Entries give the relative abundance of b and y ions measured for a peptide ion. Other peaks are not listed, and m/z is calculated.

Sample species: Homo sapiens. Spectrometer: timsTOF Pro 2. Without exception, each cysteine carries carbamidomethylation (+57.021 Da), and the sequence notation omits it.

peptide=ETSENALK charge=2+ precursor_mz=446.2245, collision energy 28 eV
260.197	509	y2
318.130	264	b3
331.234	481	y3
445.277	763	y4
574.320	547	y5
661.352	999	y6
762.399	452	y7

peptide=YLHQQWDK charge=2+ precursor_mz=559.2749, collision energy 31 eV
262.140	458	y2
414.214	632	b3
448.219	238	y3
542.272	348	b4
576.278	999	y4
670.331	92	b5
704.336	907	y5
841.395	495	y6
954.479	101	y7
971.437	202	b7

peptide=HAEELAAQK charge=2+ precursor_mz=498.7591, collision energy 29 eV
275.171	244	y2
338.146	362	b3
346.208	440	y3
417.246	181	y4
467.188	511	b4
530.330	299	y5
580.273	551	b5
651.310	999	b6
659.372	212	y6
722.347	621	b7
788.415	771	y7
850.405	385	b8
859.452	440	y8

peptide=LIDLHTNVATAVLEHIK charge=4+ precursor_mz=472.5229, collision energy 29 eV
397.256	415	y3
526.298	169	y4
592.345	999	b5
639.382	876	y5
738.451	384	y6
809.488	753	y7
910.536	154	y8
1080.641	384	y10

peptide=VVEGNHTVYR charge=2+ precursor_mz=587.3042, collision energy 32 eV
199.144	478	b2
328.187	141	b3
338.182	608	y2
385.208	619	b4
437.251	391	y3
499.251	456	b5
538.298	673	y4
636.310	467	b6
675.357	271	y5
737.358	261	b7
789.400	250	y6
846.422	999	y7
975.464	695	y8
1074.533	119	y9

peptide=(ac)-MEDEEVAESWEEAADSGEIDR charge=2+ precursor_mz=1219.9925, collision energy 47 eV
290.146	436	y2
303.101	173	b2
403.230	188	y3
418.128	83	b3
532.273	398	y4
547.170	368	b4
589.294	533	y5
676.213	999	b5
676.326	413	y6
775.281	804	b6
791.353	586	y7
846.319	579	b7
862.390	383	y8
933.427	323	y9
975.361	165	b8
1062.393	263	b9
1062.470	255	y10
1191.512	300	y11
1464.624	75	y13
1593.666	90	y14

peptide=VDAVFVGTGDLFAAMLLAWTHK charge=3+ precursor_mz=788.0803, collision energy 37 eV
215.103	462	b2
284.172	231	y2
286.140	999	b3
385.208	604	b4
385.219	293	y3
532.277	506	b5
535.794	133	y9 2+
571.299	280	y4
571.313	173	y10 2+
631.345	93	b6
642.336	338	y5
701.389	142	y12 2+
755.420	200	y6
758.903	302	y13 2+
787.413	178	y14 2+
837.937	115	y15 2+
866.448	44	y16 2+
868.504	178	y7
915.982	200	y17 2+
989.516	413	y18 2+
999.544	173	y8
1039.051	186	y19 2+
1070.582	173	y9
1141.619	49	y10
1288.687	182	y11

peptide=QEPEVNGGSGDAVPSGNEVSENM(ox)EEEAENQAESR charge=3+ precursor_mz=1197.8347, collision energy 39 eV
391.194	657	y3
462.231	762	y4
590.289	999	y5
704.332	289	y6
833.375	815	y7
1176.480	263	y21 2+

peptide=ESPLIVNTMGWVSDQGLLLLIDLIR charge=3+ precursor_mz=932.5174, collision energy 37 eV
401.287	500	y3
427.219	749	b4
484.829	731	y8 2+
516.314	856	y4
540.303	446	b5
541.371	999	y9 2+
629.398	749	y5
639.371	802	b6
742.482	446	y6
753.414	196	b7
855.566	839	y7
877.514	678	y15 2+
968.650	196	y8
985.502	178	b9

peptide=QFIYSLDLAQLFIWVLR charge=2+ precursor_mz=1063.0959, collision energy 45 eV
276.134	790	b2
288.203	999	y2
389.218	641	b3
552.282	224	b4
573.351	328	y4
639.314	373	b5
686.435	194	y5
833.503	358	y6
867.425	567	b7
946.587	328	y7
980.509	149	b8
1051.546	179	b9
1074.646	179	y8
1145.683	224	y9
1373.794	373	y11

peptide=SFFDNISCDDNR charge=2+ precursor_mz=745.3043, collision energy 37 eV
235.108	250	b2
289.162	36	y2
382.176	124	b3
404.189	201	y3
497.203	74	b4
519.216	143	y4
611.246	168	b5
679.246	314	y5
724.330	110	b6
766.278	999	y6
811.362	165	b7
879.362	157	y7
993.405	162	y8
1108.432	105	y9
1255.501	176	y10

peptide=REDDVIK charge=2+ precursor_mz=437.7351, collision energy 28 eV
260.197	79	y2
359.265	128	y3
401.178	111	b3
474.292	53	y4
516.205	999	b4
615.273	325	b5
718.362	53	y6
728.357	176	b6

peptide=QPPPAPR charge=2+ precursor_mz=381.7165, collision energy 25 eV
226.119	82	b2
272.172	63	y2
323.171	103	b3
343.209	119	y3
420.224	18	b4
440.262	999	y4
491.261	71	b5
588.314	72	b6

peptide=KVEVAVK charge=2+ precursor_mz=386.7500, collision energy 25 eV
228.171	449	b2
246.181	296	y2
317.218	154	y3
357.213	177	b3
416.287	278	y4
456.282	183	b4
527.319	668	b5
545.329	727	y5
626.387	296	b6
644.398	999	y6